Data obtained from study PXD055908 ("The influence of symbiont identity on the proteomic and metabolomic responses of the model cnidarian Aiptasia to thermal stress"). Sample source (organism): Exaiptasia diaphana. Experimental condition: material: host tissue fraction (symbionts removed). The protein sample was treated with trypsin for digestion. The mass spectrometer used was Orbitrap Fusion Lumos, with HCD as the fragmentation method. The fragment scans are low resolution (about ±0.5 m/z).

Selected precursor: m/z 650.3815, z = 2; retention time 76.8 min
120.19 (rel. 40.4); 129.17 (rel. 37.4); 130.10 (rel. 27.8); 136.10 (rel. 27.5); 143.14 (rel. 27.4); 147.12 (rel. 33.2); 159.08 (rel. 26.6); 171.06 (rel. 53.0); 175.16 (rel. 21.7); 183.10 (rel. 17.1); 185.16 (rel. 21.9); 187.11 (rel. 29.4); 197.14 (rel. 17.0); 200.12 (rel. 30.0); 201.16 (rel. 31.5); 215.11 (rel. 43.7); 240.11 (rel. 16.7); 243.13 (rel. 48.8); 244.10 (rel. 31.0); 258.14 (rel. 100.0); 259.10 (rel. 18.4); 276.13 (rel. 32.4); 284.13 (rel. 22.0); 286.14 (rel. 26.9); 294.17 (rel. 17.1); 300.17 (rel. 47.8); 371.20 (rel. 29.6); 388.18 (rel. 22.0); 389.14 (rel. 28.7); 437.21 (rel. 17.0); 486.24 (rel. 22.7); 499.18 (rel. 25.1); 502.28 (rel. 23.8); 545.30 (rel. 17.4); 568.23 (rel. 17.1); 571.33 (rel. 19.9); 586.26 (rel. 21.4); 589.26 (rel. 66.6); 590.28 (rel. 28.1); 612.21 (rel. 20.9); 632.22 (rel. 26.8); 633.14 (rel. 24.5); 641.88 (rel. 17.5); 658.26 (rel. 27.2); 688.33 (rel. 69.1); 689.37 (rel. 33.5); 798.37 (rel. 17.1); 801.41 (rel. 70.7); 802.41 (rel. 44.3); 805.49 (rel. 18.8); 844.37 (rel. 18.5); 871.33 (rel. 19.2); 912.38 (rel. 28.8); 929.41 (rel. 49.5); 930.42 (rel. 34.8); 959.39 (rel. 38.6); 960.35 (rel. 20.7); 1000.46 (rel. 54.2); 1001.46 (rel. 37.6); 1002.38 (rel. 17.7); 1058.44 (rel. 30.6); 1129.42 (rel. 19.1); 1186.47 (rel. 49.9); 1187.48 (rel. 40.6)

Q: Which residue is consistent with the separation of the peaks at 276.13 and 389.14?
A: The gap is 113.01, which matches leucine or isoleucine (L/I), residue mass 113.08.

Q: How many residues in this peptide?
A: Peptide length = 12 residues.

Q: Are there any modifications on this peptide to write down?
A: No, there is none to report.

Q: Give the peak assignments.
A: y7+ at 801.41, y6+ at 688.33, y5+ at 589.26, y9+ at 1000.46, b2+ at 171.06, y11+ at 1186.47, y8+ at 929.41, b3+ at 300.17, y7+ M+1 at 802.41, y11+ M+1 at 1187.48, y9+ M+1 at 1001.46, y8+ M+1 at 930.42, y6+ M+1 at 689.37, y1+ at 147.12, y2+ at 276.13, b4+ at 371.20, y8-NH3+ at 912.38, y3+ at 389.14, y5+ M+1 at 590.28, a2+ at 143.14, b5+ at 499.18, y4+ at 502.28, b6+ at 612.21, y5-H2O+ at 571.33, y10+ at 1129.42, b8+ at 798.37

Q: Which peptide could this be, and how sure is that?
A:
#1 IGEAQLVSLLEK (confidence 0.99)

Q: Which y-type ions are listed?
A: y1, y2, y3, y4, y5, y6, y7, y8, y9, y10 and y11.

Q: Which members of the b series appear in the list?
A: b2, b3, b4, b5, b6 and b8.

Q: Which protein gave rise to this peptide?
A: Programmed cell death protein 5 (A0A913YXF1), residues 93 to 104.

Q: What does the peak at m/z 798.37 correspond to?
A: m/z 798.37 is b8+: the first 8 residues (IGEAQLVS), charge 1+.